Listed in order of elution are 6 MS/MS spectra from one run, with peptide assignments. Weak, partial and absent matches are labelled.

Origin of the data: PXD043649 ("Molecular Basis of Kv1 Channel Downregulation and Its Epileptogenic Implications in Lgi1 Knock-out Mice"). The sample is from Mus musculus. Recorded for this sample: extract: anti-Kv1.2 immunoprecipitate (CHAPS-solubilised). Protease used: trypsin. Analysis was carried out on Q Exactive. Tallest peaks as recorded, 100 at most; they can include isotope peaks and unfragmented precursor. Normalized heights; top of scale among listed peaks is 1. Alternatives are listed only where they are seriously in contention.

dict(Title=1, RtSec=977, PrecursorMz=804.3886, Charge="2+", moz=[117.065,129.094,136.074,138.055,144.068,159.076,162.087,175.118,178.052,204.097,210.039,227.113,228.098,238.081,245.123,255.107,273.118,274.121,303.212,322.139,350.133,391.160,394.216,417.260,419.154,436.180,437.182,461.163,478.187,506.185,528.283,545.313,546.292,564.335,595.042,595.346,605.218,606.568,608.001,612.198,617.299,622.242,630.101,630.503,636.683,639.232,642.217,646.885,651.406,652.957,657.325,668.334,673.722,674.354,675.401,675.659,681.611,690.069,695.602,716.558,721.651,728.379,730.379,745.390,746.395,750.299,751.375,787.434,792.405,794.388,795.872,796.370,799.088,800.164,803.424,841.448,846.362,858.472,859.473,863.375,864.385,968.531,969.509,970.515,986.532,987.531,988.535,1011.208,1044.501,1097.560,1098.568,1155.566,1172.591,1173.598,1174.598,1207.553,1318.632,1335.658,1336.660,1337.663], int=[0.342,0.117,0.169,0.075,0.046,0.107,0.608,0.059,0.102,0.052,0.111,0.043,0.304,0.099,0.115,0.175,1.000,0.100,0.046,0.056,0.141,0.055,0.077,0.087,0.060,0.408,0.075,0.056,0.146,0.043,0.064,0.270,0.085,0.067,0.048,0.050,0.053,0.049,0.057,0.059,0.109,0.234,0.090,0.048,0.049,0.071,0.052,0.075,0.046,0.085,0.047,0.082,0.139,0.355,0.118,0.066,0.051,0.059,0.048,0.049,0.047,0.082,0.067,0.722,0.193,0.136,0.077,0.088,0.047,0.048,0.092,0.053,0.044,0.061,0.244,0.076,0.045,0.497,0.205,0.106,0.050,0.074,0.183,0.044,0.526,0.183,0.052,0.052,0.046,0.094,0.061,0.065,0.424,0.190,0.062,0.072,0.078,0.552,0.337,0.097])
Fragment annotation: 303.212 is y2 +RK, 674.354 is y5 +ANE[Carbamidomethyl], 787.434 is y6 +L, 858.472 is y7 +A, 986.532 is y8 +Q, 657.325 is y5-NH3, 841.448 is y7-NH3, 969.509 is y8-NH3, 1097.560 is y9-H2O, 795.872 is precursor-NH3(2+), 796.370 is precursor-NH3(2+) M+1, 859.473 is y7 M+1, 970.515 is y8-NH3 M+1, 987.531 is y8 M+1, 988.535 is y8 M+2, 1098.568 is y9-H2O M+1
Best hit: FDETEQALANE[Carbamidomethyl]RK
Reliability: 0.55

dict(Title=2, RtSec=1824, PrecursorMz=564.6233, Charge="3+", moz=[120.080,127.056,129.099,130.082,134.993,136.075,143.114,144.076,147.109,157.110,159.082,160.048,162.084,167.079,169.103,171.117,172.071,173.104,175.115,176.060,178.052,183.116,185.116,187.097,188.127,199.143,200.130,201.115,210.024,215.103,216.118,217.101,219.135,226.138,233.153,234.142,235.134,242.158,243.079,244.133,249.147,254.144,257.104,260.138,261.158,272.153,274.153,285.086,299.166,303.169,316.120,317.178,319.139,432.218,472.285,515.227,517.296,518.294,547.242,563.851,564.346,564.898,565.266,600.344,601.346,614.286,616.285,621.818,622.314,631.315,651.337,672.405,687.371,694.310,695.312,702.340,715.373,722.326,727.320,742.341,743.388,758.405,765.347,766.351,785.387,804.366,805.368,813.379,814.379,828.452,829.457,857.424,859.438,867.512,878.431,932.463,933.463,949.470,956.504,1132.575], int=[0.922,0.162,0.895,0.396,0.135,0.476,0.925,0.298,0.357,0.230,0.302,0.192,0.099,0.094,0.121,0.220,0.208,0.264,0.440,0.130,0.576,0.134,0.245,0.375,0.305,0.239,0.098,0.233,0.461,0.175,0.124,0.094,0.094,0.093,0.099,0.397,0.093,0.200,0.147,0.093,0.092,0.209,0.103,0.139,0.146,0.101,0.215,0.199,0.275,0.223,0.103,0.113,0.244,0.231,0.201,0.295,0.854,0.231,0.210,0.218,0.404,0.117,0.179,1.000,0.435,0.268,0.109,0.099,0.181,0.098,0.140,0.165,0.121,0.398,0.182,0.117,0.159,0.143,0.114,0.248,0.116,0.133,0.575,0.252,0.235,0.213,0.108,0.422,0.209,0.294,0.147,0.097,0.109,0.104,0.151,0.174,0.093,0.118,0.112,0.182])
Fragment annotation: 147.109 is y1 +K, 234.142 is y2 +S, 517.296 is y5 +PSV, 804.366 is y7 +D[Carbamidomethyl]D, 932.463 is y8 +K, 1132.575 is y10 +SL, 687.371 is y12(2+) +IQ, 172.071 is b2 +NG, 319.139 is b3 +F, 432.218 is b4 +I, 621.818 is y11-H2O(2+), 622.314 is y11-NH3(2+), 144.076 is a2, 120.080 is imm(F), 518.294 is y5 M+1, 805.368 is y7 M+1, 933.463 is y8 M+1
Best hit: NGFIQSLKD[Carbamidomethyl]DPSVSK
Reliability: 0.35
Lower-ranked matches: NGFIQSLKDD[Carbamidomethyl]PSVSK (confidence 0.35)
The doubt is over which residue is modified.

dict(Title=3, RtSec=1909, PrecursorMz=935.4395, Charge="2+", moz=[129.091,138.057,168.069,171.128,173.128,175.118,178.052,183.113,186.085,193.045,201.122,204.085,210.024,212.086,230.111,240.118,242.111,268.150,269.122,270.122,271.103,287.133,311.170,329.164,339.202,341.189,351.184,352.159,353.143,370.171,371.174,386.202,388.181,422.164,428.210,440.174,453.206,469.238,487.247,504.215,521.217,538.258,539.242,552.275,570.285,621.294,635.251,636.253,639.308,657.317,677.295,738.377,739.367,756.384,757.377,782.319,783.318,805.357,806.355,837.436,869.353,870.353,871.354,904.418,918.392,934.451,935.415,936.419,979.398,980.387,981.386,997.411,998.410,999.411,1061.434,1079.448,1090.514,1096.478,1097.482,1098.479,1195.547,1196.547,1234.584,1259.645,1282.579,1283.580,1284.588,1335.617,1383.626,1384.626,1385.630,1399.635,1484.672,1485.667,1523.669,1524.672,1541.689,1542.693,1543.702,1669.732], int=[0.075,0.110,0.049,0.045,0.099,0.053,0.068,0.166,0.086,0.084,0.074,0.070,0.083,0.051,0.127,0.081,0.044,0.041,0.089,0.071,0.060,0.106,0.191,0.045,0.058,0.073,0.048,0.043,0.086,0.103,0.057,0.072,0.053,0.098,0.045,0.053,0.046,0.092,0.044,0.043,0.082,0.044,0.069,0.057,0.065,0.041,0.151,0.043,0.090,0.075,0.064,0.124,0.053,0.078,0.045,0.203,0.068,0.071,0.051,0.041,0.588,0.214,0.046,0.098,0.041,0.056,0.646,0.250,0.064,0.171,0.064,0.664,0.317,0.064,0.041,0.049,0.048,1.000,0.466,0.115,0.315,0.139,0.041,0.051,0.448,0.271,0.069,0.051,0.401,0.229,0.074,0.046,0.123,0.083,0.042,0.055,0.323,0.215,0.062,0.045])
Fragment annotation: no assignments
Best hit: no peptide assigned

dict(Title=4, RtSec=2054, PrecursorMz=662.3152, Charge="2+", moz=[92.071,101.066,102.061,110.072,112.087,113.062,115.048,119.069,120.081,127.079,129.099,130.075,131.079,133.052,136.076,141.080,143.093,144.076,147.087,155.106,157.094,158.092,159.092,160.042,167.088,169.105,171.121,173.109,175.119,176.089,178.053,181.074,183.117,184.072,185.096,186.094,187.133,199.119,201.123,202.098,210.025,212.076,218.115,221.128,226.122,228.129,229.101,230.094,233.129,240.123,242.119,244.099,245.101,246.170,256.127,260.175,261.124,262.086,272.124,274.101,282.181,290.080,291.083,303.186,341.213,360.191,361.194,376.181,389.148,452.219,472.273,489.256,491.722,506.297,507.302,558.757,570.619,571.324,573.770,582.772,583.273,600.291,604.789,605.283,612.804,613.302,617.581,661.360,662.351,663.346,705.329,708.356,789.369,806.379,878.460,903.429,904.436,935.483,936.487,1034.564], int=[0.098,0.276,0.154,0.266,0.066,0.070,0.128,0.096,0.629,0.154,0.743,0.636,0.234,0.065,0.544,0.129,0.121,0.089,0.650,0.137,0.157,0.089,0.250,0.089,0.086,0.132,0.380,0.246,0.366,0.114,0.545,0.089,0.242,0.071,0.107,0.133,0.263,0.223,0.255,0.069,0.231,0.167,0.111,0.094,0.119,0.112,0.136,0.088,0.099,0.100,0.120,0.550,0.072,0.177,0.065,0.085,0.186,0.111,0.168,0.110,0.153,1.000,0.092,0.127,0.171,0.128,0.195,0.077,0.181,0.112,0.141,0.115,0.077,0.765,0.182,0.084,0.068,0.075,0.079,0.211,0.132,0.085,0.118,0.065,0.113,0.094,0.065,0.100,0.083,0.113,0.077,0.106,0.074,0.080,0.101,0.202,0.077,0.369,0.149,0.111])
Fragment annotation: 506.297 is y4, 708.356 is y6 +SD, 878.460 is y8 +GL, 935.483 is y9 +G, 290.080 is b2 +[Carbamyl]-MD, 389.148 is b3 +V, 262.086 is a2, 136.076 is imm(Y), 291.083 is b2 M+1, 507.302 is y4 M+1, 936.487 is y9 M+1
Best hit: [Carbamyl]-MDVGGLSDPYVK
Reliability: 0.35

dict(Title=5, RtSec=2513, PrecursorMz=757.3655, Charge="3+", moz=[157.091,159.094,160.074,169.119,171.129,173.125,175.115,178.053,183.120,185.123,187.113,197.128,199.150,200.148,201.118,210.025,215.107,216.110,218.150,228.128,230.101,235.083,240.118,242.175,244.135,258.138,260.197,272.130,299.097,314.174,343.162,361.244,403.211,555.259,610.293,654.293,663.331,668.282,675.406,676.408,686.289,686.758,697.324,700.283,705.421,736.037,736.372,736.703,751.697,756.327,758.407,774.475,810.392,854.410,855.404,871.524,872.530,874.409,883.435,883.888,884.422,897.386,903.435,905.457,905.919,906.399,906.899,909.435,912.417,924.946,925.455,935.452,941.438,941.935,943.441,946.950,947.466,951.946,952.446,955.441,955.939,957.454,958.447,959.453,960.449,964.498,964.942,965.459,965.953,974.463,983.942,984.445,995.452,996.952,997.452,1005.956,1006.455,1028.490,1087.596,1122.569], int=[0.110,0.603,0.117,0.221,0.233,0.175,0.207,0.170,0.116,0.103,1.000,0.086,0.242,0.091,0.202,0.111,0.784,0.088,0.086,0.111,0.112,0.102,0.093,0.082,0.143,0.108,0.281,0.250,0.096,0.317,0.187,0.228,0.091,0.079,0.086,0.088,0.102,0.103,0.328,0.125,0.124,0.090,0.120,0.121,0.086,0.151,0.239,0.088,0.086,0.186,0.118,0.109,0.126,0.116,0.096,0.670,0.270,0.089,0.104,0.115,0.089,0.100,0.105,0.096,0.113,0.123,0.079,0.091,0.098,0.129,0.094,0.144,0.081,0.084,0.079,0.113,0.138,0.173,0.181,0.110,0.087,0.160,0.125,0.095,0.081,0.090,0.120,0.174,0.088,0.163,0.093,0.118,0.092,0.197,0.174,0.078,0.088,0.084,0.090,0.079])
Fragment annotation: 260.197 is y2 +IK, 361.244 is y3 +T, 675.406 is y7, 774.475 is y8 +V, 871.524 is y9 +P, 905.457 is y18(2+), 1028.490 is y20(2+) +VM[Oxidation], 215.107 is b2 +DV, 314.174 is b3 +V, 941.438 is b9-H2O, 736.037 is precursor-CH4SO(3+), 751.697 is precursor-NH3(3+), 216.110 is b2 M+1, 676.408 is y7 M+1, 736.372 is precursor-CH4SO(3+) M+1, 736.703 is precursor-CH4SO(3+) M+2, 872.530 is y9 M+1
Best hit: DVVM[Oxidation]TQTPASVSEPVGGTVTIK plus a calcium ion in place of two protons (+37.947 Da), site not determined
Reliability: 0.40

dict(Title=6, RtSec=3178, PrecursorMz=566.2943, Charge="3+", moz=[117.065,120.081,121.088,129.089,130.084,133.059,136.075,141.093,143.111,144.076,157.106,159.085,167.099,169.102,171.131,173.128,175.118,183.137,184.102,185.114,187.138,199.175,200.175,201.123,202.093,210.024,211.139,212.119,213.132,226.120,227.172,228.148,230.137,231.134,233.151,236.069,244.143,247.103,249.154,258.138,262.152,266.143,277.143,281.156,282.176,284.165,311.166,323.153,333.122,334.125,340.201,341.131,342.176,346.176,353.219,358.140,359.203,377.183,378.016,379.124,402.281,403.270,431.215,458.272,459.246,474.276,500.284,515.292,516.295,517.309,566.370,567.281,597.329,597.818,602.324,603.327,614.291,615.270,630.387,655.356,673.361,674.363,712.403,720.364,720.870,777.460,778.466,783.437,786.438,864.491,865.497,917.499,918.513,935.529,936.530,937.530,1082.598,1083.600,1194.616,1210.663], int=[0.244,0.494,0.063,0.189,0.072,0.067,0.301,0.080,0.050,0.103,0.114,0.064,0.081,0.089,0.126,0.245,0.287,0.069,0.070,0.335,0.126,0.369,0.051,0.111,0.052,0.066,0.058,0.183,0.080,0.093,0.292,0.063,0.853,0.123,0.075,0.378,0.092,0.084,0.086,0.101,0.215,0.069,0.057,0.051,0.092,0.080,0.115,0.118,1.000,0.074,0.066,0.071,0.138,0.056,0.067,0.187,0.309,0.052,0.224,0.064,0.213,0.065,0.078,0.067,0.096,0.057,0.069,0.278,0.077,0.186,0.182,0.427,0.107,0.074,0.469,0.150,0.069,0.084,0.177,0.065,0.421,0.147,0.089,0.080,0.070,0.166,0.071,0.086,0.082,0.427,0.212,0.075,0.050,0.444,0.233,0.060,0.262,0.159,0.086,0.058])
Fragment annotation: no assignments
Best hit: none found